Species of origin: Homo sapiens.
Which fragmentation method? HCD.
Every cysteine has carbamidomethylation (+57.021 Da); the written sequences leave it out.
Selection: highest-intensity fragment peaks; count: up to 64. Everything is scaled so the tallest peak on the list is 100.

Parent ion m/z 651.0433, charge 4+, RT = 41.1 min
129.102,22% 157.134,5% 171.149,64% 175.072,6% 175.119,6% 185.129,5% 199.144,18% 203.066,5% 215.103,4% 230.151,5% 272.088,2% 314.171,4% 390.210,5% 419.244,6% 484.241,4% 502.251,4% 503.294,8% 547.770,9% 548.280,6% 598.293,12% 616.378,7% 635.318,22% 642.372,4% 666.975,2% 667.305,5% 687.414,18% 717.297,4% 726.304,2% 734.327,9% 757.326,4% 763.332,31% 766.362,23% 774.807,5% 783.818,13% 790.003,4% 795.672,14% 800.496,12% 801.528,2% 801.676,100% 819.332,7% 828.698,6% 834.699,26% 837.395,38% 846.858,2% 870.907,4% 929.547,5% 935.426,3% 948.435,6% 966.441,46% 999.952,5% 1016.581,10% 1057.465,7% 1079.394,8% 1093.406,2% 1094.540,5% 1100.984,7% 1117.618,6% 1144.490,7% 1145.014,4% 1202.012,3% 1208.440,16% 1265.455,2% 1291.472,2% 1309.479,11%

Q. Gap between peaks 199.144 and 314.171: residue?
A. A difference of 115.027 is observed; it matches aspartate (D), residue mass 115.027.

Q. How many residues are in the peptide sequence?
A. Number of residues: 22.

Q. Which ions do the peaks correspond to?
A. 171.149 a2, 175.072 int(SS), 175.119 y1, 199.144 b2, 203.066 int(DS), 215.103 int(VD), 230.151 int(TK), 314.171 b3, 419.244 y3, 547.770 y9²⁺, 548.280 y4, 598.293 y10²⁺, 635.318 y5, 666.975 y16³⁺, 667.305 y16³⁺ M+1, 734.327 y18³⁺, 763.332 y19³⁺, 766.362 y6, 801.676 y20³⁺, 834.699 y21³⁺, 837.395 y7, 870.907 y14²⁺, 935.426 y15²⁺, 948.435 y8-H2O, 966.441 y8, 999.952 y16²⁺, 1057.465 y17²⁺, 1094.540 y9, 1100.984 y18²⁺, 1144.490 y19²⁺, 1202.012 y20²⁺

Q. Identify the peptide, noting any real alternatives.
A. VVDSSDEERMEETKEAMSEMLR [secure, 99%]

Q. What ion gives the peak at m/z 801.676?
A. For m/z 801.676, the assignment is y20³⁺: the last 20 residues (DSSDEERMEETKEAMSEMLR), charge 3+.

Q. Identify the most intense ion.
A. The m/z 801.676 peak is y20³⁺, meaning the last 20 residues (DSSDEERMEETKEAMSEMLR), charge 3+.

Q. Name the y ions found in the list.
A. y1, y3, y4, y5, y6, y7, y8, y9, y10, y14, y15, y16, y17, y18, y19, y20 and y21.

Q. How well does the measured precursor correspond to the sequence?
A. Since the calculated m/z is 651.0424, the error works out to +1.4 ppm.